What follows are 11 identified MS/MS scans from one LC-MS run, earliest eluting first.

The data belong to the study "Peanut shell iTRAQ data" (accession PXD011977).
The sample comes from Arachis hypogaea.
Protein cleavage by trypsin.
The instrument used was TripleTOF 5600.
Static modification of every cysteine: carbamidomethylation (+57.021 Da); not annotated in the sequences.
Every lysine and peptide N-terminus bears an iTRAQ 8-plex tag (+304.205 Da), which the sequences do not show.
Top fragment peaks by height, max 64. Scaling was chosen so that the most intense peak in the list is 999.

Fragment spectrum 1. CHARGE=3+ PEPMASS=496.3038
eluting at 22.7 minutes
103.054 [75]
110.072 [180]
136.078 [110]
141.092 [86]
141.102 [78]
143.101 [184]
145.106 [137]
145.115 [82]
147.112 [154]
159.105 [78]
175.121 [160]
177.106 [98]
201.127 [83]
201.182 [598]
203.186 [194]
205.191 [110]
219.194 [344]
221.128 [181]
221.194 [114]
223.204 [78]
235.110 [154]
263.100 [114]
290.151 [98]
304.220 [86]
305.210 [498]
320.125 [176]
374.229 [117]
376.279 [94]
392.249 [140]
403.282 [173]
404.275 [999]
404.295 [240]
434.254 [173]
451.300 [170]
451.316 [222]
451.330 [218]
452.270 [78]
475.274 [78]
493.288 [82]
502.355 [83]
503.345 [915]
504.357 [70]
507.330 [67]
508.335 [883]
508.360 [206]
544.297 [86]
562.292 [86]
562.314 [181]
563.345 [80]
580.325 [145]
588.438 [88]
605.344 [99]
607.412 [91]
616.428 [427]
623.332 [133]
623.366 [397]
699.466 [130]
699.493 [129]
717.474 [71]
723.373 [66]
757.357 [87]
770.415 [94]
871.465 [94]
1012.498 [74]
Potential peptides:
#1 VVLTFDGK (near certain)
Modifications: only the fixed ones
Chemical formula: C55[13C]14H115N15[15N]2O18
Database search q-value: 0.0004
Protein match: Cyanate hydratase (CYN, A0A445C6Z5)
Residues: 137-144
Neutral mass: 1485.890 Da
Order not fixed by the main ion series: none
Ions assigned: [(451.316, "y1+ +K"), (508.335, "y2+ +G"), (623.366, "y3+ +D"), (404.275, "b1+ +V"), (503.345, "b2+ +V"), (616.428, "b3+ +L"), (717.474, "b4+ +T"), (699.466, "b4-H2O+"), (376.279, "a1+"), (588.438, "a3+"), (305.210, "tag ion")]

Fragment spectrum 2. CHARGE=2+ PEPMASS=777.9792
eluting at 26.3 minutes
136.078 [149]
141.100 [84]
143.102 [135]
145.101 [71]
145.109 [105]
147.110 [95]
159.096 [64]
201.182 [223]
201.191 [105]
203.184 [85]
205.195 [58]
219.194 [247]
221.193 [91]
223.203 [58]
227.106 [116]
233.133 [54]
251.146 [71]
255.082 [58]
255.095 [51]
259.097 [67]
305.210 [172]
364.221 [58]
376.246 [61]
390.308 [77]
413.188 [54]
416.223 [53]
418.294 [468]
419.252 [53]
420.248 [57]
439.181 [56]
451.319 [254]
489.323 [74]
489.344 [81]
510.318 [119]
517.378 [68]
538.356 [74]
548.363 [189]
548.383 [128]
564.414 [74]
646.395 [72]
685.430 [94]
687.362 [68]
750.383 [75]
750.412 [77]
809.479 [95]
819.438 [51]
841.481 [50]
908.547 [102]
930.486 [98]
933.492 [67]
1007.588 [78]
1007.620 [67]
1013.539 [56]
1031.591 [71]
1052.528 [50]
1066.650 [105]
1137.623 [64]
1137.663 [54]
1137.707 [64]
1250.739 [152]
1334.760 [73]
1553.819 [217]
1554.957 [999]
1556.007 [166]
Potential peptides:
#1 LVEYVVPK (near certain)
Modifications: only the fixed ones
Chemical formula: C60[13C]14H123N15[15N]2O18
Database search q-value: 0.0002
Neutral mass: 1553.944 Da
Order not fixed by the main ion series: V2-E3
Ions assigned: [(451.319, "y1+ +K"), (548.363, "y2+ +P"), (1137.663, "y7+"), (418.294, "b1+ +L"), (646.395, "b3+ +VE"), (809.479, "b4+ +Y"), (908.547, "b5+ +V"), (1007.620, "b6+ +V"), (390.308, "a1+"), (136.078, "Imm-Y"), (305.210, "tag ion")]

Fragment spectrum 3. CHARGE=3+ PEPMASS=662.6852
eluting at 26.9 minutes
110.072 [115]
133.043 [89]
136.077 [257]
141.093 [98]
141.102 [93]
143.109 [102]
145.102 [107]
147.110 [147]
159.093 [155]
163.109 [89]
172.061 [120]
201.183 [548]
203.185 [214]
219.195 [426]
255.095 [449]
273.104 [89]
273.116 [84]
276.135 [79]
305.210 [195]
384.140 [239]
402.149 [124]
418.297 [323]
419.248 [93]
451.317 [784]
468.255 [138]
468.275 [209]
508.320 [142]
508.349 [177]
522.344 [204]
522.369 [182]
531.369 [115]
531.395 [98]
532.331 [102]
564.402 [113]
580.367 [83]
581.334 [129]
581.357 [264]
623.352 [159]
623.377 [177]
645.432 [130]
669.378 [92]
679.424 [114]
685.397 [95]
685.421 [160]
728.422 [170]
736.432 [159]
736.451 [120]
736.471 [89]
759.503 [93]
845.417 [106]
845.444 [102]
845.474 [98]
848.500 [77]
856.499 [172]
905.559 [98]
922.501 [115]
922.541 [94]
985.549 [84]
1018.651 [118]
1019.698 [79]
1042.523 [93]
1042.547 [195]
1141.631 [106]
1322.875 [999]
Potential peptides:
#1 YLFQEGVCYAK (near certain)
Modifications: only the fixed ones
Chemical formula: C78[13C]14H140N20[15N]2O24S
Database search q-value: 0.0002
Neutral mass: 1985.034 Da
Order not fixed by the main ion series: Y9-A10
Ions assigned: [(451.317, "y1+ +K"), (685.421, "y3+ +YA"), (845.444, "y4+ +C"), (468.275, "b1+ +Y"), (581.357, "b2+ +L"), (728.422, "b3+ +F"), (856.499, "b4+ +Q"), (985.549, "b5+ +E"), (1042.547, "b6+ +G"), (1141.631, "b7+ +V"), (133.043, "Imm-C(cam)"), (136.077, "Imm-Y"), (305.210, "tag ion")]

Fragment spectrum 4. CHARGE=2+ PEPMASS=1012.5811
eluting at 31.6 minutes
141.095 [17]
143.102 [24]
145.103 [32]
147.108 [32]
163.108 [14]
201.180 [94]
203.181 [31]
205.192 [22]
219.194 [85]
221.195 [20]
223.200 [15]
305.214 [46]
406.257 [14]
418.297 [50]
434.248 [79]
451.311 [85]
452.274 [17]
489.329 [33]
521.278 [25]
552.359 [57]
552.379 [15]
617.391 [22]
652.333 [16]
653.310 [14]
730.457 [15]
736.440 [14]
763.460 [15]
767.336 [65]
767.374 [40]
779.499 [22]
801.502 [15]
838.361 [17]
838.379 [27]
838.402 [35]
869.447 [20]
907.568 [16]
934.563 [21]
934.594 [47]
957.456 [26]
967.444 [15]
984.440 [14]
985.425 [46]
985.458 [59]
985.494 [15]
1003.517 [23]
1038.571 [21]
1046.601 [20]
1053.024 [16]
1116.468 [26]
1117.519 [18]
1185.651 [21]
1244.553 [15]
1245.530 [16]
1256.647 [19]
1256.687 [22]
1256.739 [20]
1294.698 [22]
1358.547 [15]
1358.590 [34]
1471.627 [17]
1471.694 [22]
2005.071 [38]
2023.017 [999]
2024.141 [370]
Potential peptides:
#1 LAQLAGTSIEGVEK (very likely)
Modifications: only the fixed ones
Chemical formula: C75[13C]14H154N22[15N]2O28
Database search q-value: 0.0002
Protein match: transketolase (Ahy_A09g041769, A0A445BDQ8)
Residues: 614-627
Neutral mass: 2023.148 Da
Order not fixed by the main ion series: G6-S8, I9-E10, G11-E13
Ions assigned: [(451.311, "y1+ +K"), (736.440, "y4+ +GVE"), (1294.698, "y10+"), (418.297, "b1+ +L"), (489.329, "b2+ +A"), (617.391, "b3+ +Q"), (730.457, "b4+ +L"), (801.502, "b5+ +A"), (1046.601, "b8+ +GTS")]
Further peaks fit a co-eluting peptide: ESMDAFMQNITK, charge 2, m/z 1012.01; its peaks: b2+ 521.278, y2+ 552.359, b5+ 838.379, y6+ 1038.571, y7+ 1185.651, y8+ 1256.687, b9+ 1358.590

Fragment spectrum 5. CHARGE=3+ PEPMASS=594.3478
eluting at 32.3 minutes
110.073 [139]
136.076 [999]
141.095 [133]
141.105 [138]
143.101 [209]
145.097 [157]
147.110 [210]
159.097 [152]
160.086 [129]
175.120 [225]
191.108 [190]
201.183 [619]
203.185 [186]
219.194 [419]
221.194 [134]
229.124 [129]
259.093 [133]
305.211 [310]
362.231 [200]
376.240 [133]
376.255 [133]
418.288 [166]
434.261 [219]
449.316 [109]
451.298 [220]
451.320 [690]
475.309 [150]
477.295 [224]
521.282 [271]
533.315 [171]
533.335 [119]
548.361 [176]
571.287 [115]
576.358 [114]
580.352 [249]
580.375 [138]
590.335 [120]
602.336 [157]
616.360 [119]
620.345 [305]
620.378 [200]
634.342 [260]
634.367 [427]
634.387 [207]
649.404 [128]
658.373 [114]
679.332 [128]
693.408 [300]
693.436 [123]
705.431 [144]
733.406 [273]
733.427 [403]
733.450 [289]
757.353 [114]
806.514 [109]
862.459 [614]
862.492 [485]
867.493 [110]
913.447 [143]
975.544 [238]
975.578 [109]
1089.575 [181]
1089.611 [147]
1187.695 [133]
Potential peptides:
#1 ESLVELINQK (near certain)
Modifications: only the fixed ones
Chemical formula: C65[13C]14H137N19[15N]2O24
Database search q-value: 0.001
Protein match: 5'-nucleotidase domain-containing protein (Ahy_A01g000554, A0A445EKR7)
Residues: 487-496
Neutral mass: 1780.022 Da
Order not fixed by the main ion series: S2-L3, N8-Q9
Ions assigned: [(451.320, "y1+ +K"), (693.436, "y3+ +NQ"), (806.514, "y4+ +I"), (434.261, "b1+ +E"), (634.387, "b3+ +SL"), (733.450, "b4+ +V"), (862.492, "b5+ +E"), (975.578, "b6+ +L"), (616.360, "b3-H2O+")]

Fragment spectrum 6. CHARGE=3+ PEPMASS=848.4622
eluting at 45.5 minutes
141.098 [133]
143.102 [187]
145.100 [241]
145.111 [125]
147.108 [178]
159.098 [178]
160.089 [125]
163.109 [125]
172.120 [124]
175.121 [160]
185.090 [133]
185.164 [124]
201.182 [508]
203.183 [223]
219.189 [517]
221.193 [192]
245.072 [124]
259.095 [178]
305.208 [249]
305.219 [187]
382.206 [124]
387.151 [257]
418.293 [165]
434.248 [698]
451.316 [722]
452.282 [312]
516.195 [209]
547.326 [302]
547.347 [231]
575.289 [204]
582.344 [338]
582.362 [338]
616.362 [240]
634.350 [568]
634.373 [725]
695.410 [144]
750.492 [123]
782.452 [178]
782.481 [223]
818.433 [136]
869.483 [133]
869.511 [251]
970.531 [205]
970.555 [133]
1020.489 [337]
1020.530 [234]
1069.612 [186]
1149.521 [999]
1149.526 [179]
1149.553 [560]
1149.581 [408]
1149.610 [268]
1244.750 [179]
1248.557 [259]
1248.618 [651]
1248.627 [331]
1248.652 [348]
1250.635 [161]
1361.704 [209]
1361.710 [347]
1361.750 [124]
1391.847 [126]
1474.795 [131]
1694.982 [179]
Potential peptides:
#1 ELSPSSDEVIIVTSSLMK (near certain)
Modifications: only the fixed ones
Chemical formula: C97[13C]14H191N25[15N]2O37S
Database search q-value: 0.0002
Neutral mass: 2542.365 Da
Order not fixed by the main ion series: P4-D7, S15-L16
Ions assigned: [(451.316, "y1+ +K"), (582.362, "y2+ +M"), (782.481, "y4+ +SL"), (869.511, "y5+ +S"), (970.555, "y6+ +T"), (1069.612, "y7+ +V"), (434.248, "b1+ +E"), (547.347, "b2+ +L"), (634.373, "b3+ +S"), (1020.530, "b7+"), (1149.553, "b8+ +E"), (1248.627, "b9+ +V"), (1361.710, "b10+ +I"), (1474.795, "b11+ +I"), (616.362, "b3-H2O+"), (387.151, "internal PSSD"), (516.195, "internal PSSDE")]

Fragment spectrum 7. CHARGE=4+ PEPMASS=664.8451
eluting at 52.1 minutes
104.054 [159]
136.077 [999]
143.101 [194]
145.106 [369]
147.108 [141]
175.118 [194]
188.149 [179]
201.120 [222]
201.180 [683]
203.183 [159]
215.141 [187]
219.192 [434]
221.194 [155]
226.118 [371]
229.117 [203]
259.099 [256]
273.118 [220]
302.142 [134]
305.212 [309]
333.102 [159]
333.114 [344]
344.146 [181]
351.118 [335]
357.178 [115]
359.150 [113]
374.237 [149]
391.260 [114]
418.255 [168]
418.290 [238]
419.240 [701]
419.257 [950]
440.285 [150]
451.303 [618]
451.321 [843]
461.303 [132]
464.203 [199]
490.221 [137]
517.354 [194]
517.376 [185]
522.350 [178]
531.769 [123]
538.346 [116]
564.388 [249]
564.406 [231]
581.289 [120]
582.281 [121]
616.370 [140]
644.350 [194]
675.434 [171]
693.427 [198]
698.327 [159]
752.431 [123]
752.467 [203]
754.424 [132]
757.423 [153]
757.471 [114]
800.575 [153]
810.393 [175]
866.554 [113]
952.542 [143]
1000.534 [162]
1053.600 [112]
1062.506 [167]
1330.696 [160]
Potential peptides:
#1 NPQLQDLDMMLTCVEIK (very likely)
Modifications: only the fixed ones
Chemical formula: C100[13C]14H194N28[15N]2O35S3
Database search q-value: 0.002
Neutral mass: 2655.351 Da
Order not fixed by the main ion series: P2-D6, L7-L11, C13-E15
Ions assigned: [(451.321, "y1+ +K"), (564.406, "y2+ +I"), (952.542, "y5+ +CVE"), (1053.600, "y6+ +T"), (419.257, "b1+ +N"), (1000.534, "b6+"), (675.434, "y3-H2O+"), (391.260, "a1+"), (616.370, "a3+"), (104.054, "Imm-M"), (305.212, "tag ion")]

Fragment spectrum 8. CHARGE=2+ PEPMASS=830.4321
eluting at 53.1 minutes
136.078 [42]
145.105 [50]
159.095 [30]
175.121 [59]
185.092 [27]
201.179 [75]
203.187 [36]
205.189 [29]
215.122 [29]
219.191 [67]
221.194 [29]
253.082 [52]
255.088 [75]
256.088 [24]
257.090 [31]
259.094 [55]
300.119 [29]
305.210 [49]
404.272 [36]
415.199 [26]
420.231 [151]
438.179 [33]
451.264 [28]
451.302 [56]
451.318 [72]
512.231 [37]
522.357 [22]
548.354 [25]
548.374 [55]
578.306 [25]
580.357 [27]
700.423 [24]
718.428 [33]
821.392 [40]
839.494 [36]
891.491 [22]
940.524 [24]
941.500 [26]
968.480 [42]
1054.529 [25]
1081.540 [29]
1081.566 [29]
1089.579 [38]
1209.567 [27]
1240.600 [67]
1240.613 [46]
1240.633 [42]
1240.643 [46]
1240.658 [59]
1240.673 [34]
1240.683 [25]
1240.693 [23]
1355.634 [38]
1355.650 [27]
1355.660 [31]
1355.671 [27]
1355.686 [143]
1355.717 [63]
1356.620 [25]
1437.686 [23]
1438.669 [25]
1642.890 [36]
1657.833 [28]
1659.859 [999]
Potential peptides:
#1 DWNTFLQYLR (very likely)
Modifications: only the fixed ones
Chemical formula: C71[13C]7H114N19[15N]O20
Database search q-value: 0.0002
Neutral mass: 1658.850 Da
Order not fixed by the main ion series: W2-N3, Y8-L9
Ions assigned: [(175.121, "y1+ +R"), (451.264, "y3+ +YL"), (839.494, "y6+ +FLQ"), (940.524, "y7+ +T"), (1240.643, "y9+ +WN"), (420.231, "b1+ +D"), (968.480, "b5+"), (1081.566, "b6+ +L"), (1355.660, "b8-NH3+"), (136.078, "Imm-Y")]

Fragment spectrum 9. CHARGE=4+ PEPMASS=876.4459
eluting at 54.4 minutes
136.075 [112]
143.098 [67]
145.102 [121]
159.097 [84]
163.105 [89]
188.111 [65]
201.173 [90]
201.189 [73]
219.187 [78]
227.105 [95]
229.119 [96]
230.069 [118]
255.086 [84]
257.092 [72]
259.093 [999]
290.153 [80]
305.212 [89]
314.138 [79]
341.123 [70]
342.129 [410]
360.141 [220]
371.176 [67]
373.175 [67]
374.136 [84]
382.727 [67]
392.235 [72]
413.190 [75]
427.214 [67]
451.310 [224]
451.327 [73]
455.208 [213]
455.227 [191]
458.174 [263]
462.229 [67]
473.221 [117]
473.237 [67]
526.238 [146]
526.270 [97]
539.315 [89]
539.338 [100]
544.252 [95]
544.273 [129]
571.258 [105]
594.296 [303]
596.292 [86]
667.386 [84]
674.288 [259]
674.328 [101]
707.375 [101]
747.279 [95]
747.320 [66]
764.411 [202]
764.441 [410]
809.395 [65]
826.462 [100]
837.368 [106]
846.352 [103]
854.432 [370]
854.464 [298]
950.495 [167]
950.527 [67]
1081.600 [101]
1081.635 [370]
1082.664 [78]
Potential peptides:
#1 SSDLFPASDSSSDVIVGVLDTGVWPESK (very likely)
Modifications: only the fixed ones
Chemical formula: C141[13C]14H244N36[15N]2O53
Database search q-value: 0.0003
Neutral mass: 3501.754 Da
Order not fixed by the main ion series: S2-D3, P6-V23, E26-S27
Ions assigned: [(451.310, "y1+ +K"), (667.386, "y3+ +ES"), (764.441, "y4+ +P"), (382.727, "y4++"), (950.527, "y5+ +W"), (392.235, "b1+ +S"), (594.296, "b3+ +SD"), (707.375, "b4+ +L"), (854.464, "b5+ +F"), (305.212, "tag ion")]

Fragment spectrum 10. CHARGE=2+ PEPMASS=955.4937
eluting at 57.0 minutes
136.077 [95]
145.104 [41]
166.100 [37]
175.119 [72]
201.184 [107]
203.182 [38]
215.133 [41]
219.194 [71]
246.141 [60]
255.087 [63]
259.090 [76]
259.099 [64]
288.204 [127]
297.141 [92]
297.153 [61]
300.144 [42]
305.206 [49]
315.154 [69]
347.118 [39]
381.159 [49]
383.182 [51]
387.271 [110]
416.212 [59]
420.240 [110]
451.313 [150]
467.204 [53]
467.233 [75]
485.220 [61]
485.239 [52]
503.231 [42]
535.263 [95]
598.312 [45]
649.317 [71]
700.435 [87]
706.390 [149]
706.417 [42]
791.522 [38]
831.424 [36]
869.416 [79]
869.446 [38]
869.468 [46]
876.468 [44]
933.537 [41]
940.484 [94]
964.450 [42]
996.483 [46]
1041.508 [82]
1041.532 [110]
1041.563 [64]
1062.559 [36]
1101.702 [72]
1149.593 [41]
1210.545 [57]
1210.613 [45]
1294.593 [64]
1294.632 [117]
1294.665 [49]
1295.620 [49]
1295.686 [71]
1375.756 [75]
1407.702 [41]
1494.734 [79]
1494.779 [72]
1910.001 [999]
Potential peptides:
#1 DDNISFVDLLADLR (very likely)
Modifications: only the fixed ones
Chemical formula: C77[13C]7H136N21[15N]O28
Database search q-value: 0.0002
Protein match: 3'-5' exonuclease domain-containing protein (Ahy_B06g085864, A0A444YW04)
Residues: 160-173
Neutral mass: 1908.973 Da
Order not fixed by the main ion series: I4-F6, V7-D8, L9-D12
Ions assigned: [(175.119, "y1+ +R"), (288.204, "y2+ +L"), (700.435, "y6+"), (1375.756, "y12+"), (420.240, "b1+ +D"), (535.263, "b2+ +D"), (649.317, "b3+ +N"), (996.483, "b6+ +ISF"), (831.424, "b5-H2O+")]

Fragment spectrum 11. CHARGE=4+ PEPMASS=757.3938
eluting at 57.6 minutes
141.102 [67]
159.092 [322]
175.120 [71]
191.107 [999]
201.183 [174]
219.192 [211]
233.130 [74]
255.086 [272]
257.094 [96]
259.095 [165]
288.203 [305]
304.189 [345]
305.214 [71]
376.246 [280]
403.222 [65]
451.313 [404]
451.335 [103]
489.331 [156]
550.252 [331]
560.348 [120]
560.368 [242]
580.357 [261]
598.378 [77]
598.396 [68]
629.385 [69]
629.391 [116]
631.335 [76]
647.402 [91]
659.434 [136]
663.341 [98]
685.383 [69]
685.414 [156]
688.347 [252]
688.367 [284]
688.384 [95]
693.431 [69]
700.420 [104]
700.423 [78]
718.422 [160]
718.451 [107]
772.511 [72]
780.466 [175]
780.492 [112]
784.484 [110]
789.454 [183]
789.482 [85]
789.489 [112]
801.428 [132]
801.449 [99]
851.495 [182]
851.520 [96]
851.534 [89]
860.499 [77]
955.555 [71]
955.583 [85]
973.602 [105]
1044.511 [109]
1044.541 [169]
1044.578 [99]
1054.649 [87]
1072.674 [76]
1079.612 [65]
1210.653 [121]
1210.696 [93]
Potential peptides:
#1 ALASAAAGSGNSPPIWNLGWIGLDDLR (near certain)
Modifications: only the fixed ones
Chemical formula: C129[13C]7H212N37[15N]O40
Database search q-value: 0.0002
Protein match: NAD(+) diphosphatase (Ahy_B10g100660, A0A444WXE9)
Residues: 113-139
Neutral mass: 3025.546 Da
Order not fixed by the main ion series: G8-L18, G19-W20, L23-D25
Ions assigned: [(175.120, "y1+ +R"), (288.203, "y2+ +L"), (631.335, "y5+ +LDD"), (688.367, "y6+ +G"), (801.449, "y7+ +I"), (1044.541, "y9+ +GW"), (376.246, "b1+ +A"), (489.331, "b2+ +L"), (560.368, "b3+ +A"), (647.402, "b4+ +S"), (718.451, "b5+ +A"), (789.482, "b6+ +A"), (860.499, "b7+ +A"), (629.391, "b4-H2O+"), (700.423, "b5-H2O+"), (159.092, "Imm-W"), (305.214, "tag ion")]